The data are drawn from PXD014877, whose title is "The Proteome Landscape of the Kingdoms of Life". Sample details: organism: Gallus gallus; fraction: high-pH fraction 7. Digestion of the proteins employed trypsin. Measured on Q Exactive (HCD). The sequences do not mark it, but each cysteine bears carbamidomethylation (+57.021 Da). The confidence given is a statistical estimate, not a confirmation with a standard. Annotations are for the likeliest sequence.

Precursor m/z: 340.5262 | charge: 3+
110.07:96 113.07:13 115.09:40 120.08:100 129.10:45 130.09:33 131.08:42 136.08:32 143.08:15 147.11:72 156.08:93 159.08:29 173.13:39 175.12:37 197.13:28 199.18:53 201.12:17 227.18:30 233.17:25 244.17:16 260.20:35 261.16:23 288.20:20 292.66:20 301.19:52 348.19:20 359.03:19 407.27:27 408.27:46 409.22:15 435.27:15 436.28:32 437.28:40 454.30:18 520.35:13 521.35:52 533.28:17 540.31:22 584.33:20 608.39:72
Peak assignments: [(110.07, "imm(H)"), (115.09, "a(2)"), (143.08, "b(2)"), (156.08, "y(1)"), (533.28, "b(6)-H2O"), (540.31, "y(5)")]
Likeliest peptide: AASIHALSLH
Probability: 40%
Also possible: none of these (60%)